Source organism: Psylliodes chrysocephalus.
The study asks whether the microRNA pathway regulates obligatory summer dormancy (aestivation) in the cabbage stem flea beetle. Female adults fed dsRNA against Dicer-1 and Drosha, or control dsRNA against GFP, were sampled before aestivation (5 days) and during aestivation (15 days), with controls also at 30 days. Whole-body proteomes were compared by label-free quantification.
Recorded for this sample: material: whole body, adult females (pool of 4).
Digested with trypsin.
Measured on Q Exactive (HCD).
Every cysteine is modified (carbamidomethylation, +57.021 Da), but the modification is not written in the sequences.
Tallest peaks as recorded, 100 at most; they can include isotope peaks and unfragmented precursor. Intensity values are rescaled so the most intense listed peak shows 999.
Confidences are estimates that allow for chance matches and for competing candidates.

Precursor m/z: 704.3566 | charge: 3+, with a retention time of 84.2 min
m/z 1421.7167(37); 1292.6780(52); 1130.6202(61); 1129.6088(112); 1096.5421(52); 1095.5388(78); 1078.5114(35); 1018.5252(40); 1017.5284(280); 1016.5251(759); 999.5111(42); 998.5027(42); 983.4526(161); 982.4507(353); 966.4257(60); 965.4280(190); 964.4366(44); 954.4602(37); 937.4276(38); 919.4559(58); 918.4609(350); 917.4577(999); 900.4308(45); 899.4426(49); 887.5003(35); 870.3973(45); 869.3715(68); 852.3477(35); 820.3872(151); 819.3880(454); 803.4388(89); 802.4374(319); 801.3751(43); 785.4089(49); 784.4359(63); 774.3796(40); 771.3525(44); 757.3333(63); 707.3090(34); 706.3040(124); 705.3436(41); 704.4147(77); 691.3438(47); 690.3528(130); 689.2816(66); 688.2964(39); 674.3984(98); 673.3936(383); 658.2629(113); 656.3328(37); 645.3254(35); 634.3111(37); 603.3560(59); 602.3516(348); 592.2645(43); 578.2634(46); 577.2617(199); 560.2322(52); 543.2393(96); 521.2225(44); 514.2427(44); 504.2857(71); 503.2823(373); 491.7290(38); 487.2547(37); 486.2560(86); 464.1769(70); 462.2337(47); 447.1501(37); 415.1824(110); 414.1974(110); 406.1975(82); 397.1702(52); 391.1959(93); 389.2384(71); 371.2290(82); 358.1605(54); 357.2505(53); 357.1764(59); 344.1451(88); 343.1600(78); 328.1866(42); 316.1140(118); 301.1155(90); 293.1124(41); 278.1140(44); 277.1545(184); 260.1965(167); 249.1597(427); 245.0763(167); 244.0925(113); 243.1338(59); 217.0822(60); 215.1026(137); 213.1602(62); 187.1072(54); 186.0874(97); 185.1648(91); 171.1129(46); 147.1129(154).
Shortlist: {"LYNADIEYIVDEAVNEIK": "99%"}
Modified residues: none
Monoisotopic mass: 2110.0470 Da
Precursor mass error: +0.5 ppm
Intensity explained: 87%
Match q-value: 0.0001
From protein: MICOS complex subunit MIC60 (PSYICH_LOCUS14393, A0A9P0D8Y2)
Residues: 233-250
Species: Psylliodes chrysocephalus
Observed mass: 2110.048 Da
Residues whose order the peaks leave open: L1-Y2
Interpreted peaks: y1 at 147.1129, internal AV at 171.1129, internal IV-CO at 185.1648, internal NA at 186.0874, internal VD-CO at 187.1072, internal IV at 213.1602, internal VD at 215.1026, internal DE-CO at 217.0822, internal IE at 243.1338, internal NE at 244.0925, internal DE at 245.0763, a2 at 249.1597, y2 at 260.1965, b2 at 277.1545, internal YN at 278.1140, internal EY at 293.1124, internal NAD at 301.1155, internal DEA at 316.1140, internal IVD at 328.1866, internal VNE at 343.1600, internal VDE at 344.1451, internal NEI at 357.1764, internal DIE at 358.1605, y3-H2O at 371.2290, y3 at 389.2384, b3 at 391.1959, internal IEY at 406.1975, internal NADI at 414.1974, internal VDEA at 415.1824, b4 at 462.2337, internal YNAD at 464.1769, y4-NH3 at 486.2560, y4-NH3 isotope at 487.2547, y4 at 503.2823, y4 isotope at 504.2857, internal DIEY at 521.2225, b5-NH3 at 560.2322, b5 at 577.2617, b5 isotope at 578.2634, y5 at 602.3516, y5 isotope at 603.3560, y6 at 673.3936, y6 isotope at 674.3984, b6 at 690.3528, y7-NH3 at 785.4089, b7-H2O at 801.3751, y7 at 802.4374, y7 isotope at 803.4388, b7 at 819.3880, b7 isotope at 820.3872, y8-H2O at 899.4426, y8-NH3 at 900.4308, y8 at 917.4577, y8 isotope at 918.4609, y8 2nd isotope at 919.4559, a8 at 954.4602, b8-H2O at 964.4366, b8-NH3 at 965.4280, b8-NH3 isotope at 966.4257, b8 at 982.4507, b8 isotope at 983.4526, y9 at 1016.5251, y9 isotope at 1017.5284, y9 2nd isotope at 1018.5252, b9-NH3 at 1078.5114, b9 at 1095.5388, b9 isotope at 1096.5421, y10 at 1129.6088, y10 isotope at 1130.6202, y11 at 1292.6780, y12 at 1421.7167